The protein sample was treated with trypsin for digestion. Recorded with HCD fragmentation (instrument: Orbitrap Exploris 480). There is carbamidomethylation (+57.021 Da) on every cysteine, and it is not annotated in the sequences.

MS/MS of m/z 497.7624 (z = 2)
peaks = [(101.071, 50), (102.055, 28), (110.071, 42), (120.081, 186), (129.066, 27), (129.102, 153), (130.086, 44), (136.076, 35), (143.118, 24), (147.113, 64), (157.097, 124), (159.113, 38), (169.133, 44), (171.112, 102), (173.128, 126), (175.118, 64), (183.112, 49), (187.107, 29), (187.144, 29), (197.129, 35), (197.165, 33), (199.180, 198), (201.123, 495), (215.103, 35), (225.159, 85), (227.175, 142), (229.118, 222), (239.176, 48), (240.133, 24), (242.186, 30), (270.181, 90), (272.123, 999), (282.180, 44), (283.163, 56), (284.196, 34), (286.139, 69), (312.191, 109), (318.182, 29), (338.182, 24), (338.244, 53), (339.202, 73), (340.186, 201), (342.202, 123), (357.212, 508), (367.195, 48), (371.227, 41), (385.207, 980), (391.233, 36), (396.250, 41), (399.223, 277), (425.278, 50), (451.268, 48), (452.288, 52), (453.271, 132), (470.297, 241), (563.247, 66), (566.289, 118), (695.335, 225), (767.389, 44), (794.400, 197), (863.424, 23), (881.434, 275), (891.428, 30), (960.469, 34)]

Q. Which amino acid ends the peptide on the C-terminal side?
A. Arginine (R).

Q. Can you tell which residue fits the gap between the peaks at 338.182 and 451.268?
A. The two peaks differ by 113.086; this matches leucine or isoleucine (L/I), residue mass 113.084.

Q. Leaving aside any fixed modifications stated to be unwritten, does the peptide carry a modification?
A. Modifications to report: none.

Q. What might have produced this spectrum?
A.
  LSVEDLYR - 0.99

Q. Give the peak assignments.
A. y1 +R 175.12, y2 +Y 338.18, y3 +L 451.27, y4 +D 566.29, y5 +E 695.34, y6 +V 794.40, y7 +S 881.43, b2 +LS 201.12, y7-H2O 863.42, b2-H2O 183.11, b3-H2O 282.18, a2 173.13, imm(E) 102.06, imm(Y) 136.08

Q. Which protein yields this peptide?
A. Beta-glucosidase (abg, Q1MBM6, Rhizobium johnstonii), residues 341 to 348; the same sequence is also encoded elsewhere (other genes: 9).

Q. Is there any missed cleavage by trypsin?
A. No.

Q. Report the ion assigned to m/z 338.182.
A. You are looking at y2 at m/z 338.182, which corresponds to the last 2 residues (YR), charge 1+.